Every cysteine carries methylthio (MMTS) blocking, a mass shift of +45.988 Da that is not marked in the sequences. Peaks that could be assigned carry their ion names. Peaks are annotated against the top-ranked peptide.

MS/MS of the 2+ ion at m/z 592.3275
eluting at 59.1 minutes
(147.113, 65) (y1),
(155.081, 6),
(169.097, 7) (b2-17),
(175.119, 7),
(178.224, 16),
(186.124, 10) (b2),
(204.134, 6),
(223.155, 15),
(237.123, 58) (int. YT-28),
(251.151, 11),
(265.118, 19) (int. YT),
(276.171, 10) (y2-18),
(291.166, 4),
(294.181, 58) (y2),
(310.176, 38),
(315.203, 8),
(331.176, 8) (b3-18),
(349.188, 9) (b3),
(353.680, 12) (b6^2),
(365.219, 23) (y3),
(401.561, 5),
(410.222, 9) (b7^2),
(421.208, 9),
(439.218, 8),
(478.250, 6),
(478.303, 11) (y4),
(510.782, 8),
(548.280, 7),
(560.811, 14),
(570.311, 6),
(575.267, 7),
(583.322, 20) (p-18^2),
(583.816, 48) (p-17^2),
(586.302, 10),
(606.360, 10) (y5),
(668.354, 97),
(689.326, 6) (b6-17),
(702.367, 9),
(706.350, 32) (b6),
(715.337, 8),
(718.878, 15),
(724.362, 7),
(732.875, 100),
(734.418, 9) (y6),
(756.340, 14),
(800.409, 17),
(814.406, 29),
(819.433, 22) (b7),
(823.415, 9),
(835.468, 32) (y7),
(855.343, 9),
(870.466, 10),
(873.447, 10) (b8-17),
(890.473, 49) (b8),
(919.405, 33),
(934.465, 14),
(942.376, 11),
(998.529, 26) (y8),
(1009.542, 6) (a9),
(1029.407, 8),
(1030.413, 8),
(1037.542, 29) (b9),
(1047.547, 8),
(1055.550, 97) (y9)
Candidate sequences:
1. KGYTQQLAFK [99%]
Mods: none; Molecular formula: C55H86N14O15; Monoisotopic mass: 1182.6397 Da; Precursor error: +0.6 ppm; Backbone bonds with an ion: 9 of 9; Protein match: Complement C3 (C3, P01027); Residues: 1051-1060; Species: Mus musculus; Residues the ladder does not order: none

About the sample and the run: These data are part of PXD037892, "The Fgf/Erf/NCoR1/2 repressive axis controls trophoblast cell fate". The biological material was derived from Mus musculus. Sample conditions: strain: TSGFP trophoblast stem cell line; material: trophoblast stem cells; genotype: Tbl1x-3xFlag overexpression; treatment: PD0325901; dose: 3 µM; extract: anti-FLAG co-immunoprecipitation of nuclear extract, on-bead digest; method: Orbitrap Fusion Lumos. The proteins had been digested by trypsin. The technique used to fragment the peptides was HCD.